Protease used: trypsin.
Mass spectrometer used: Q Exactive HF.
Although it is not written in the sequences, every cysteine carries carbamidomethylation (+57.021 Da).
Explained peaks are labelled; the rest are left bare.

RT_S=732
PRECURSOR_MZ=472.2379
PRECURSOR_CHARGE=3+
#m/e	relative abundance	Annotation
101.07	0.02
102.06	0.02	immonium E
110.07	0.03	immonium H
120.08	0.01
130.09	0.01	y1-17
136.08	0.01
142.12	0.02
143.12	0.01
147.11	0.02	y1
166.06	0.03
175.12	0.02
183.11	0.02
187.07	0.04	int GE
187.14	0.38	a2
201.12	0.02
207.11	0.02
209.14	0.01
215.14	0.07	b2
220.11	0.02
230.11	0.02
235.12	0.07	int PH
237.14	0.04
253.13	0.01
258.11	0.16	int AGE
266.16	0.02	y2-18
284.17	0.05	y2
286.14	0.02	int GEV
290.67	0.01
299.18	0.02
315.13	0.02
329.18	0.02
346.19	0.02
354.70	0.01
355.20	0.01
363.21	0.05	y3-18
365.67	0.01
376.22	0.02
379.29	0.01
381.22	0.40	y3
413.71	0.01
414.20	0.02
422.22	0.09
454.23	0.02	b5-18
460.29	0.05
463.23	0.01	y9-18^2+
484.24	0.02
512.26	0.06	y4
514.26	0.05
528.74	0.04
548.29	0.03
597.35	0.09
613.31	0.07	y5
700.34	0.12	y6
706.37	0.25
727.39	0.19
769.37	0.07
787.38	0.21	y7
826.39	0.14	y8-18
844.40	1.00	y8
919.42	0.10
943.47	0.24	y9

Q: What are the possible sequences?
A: TIAGEVGSSTMPHK - 99%

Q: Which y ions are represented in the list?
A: y1, y2, y3, y4, y5, y6, y7, y8 and y9.